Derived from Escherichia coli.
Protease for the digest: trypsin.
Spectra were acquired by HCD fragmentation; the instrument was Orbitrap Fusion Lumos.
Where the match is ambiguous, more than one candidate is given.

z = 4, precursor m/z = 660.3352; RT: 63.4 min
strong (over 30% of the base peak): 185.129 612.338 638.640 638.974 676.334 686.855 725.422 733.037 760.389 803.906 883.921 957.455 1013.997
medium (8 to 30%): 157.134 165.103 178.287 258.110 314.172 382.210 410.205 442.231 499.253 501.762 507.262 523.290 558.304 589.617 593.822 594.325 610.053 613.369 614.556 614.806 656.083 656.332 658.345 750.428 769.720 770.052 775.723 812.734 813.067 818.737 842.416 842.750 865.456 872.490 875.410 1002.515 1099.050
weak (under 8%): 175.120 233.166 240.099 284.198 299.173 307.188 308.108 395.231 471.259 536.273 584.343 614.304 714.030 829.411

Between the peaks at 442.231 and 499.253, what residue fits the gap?
The match is glycine (G): gap 57.022, residue mass 57.021.

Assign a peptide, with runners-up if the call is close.
LAEQGIIFC(+57.02)SFGEAIHDHPELVR (confidence 0.99)

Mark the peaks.
y12++: 686.855
y14++: 803.906
y15++: 883.921
y16++: 957.455
y13++: 760.389
y16+++ M+1: 638.974
y17+++: 676.334
b2+: 185.129
b6+: 612.338
y17++: 1013.997
b7+: 725.422
y16+++: 638.640
y19+++: 733.037
y21+++: 818.737
a2+: 157.134
y6+: 750.428
y22+++ M+1: 842.750
y15+++: 589.617
y20+++: 775.723
y21++++ M+1: 614.556
y5+: 613.369
y8+: 1002.515
b5+: 499.253
b6-H2O+: 594.325
b3+: 314.172
y10++: 593.822
precursor-NH3++++: 656.083
y7+: 865.456
y8++: 501.762
y11++: 658.345
internal EQ: 258.110
y19++: 1099.050
b8+: 872.490
y13+++: 507.262
precursor-NH3++++ M+1: 656.332
y22+++: 842.416
y21++++ M+2: 614.806
b4+: 442.231
y15-NH3++: 875.410
y9++: 558.304
a6+: 584.343
internal QGI: 299.173
internal GII: 284.198
internal EQ-H2O: 240.099
y1+: 175.120
y14+++: 536.273
y21++++: 614.304
y5++: 307.188
a5+: 471.259
internal FC(+57.02): 308.108
y18+++: 714.030